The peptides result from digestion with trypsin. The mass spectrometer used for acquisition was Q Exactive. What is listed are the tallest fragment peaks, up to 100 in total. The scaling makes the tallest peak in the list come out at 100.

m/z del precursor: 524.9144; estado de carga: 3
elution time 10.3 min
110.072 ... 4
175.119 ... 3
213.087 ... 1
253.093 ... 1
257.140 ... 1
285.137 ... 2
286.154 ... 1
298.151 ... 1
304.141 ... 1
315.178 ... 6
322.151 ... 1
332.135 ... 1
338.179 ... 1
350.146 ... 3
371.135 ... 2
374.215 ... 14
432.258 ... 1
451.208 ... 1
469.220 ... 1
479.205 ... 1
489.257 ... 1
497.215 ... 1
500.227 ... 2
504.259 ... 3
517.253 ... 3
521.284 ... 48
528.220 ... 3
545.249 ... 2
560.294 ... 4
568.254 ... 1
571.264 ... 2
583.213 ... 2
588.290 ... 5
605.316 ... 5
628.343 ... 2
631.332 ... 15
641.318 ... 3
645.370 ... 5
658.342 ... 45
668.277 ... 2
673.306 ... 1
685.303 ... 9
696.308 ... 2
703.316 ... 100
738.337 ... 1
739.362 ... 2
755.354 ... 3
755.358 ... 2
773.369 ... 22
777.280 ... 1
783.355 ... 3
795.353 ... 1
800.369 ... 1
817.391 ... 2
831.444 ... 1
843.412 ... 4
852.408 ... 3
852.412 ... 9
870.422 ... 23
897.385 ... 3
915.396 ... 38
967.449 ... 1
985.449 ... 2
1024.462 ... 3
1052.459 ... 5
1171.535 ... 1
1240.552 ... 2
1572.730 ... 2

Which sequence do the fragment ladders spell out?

The precursor's neutral mass is 1571.721 Da, given m/z 524.9144 and charge 3+.

y ladder from the C-terminus, baseline water + proton = 19.018:
y1 175.119: +156.101 = R
y3 374.215: +199.096 = a gap that fits A + Q (order open)
y4 521.284: +147.069 = F
y5 658.342: +137.058 = H
y6 773.369: +115.027 = D
y7 870.422: +97.053 = P
y8 985.449: +115.027 = D
Taking the last y ion from MH+ leaves 587.28 = a gap that this step does not resolve

b-ion series, N-terminus onward, starting at 1.007 (a proton):
b 315.178: +314.171 = a gap that fits K + W (order open)
b 517.253: +202.075 = a gap that fits A + M, or D + S (order open)
b 588.290: +71.037 = A
b 703.316: +115.026 = D
b 800.369: +97.053 = P
b 915.396: +115.027 = D
b 1052.459: +137.063 = H

From these steps alone: [gap 314.171][gap 202.075]ADPDHF[gap 199.096]R.

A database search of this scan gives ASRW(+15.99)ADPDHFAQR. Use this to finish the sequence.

- ASR: calculated 314.170, observed 314.171
- W(+15.99): calculated 202.074, observed 202.075
- AQ: calculated 199.096, observed 199.096
Its calculated mass is 1571.723 Da, and the precursor gives 1571.721.

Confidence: good, 90%
Peak annotations: b6 = 703.316; y4 = 521.284; y5 = 658.342; b8 = 915.396; y7 = 870.422; y6 = 773.369; y3 = 374.215; y7-H2O = 852.412; b6-H2O = 685.303; b3 = 315.178; b9 = 1052.459; b5 = 588.290; a5 = 560.294; immonium H = 110.072; y4-NH3 = 504.259; internal PDH = 350.146; b4 = 517.253; b8-H2O = 897.385; y5-NH3 = 641.318; y1 = 175.119; a9 = 1024.462; y10-H2O = 1240.552; b4-NH3 = 500.227; y8 = 985.449; p = 1572.730; internal HF = 285.137; internal RW(+15.99)AD = 545.249; b5-NH3 = 571.264; y6-H2O = 755.358; internal PDHFAQ = 696.308; internal PDHFA = 568.254; internal DH = 253.093; internal DP = 213.087; internal HF-CO = 257.140; b3-NH3 = 298.151; y2-NH3 = 286.154; internal PDHF = 497.215; a4 = 489.257; b7 = 800.369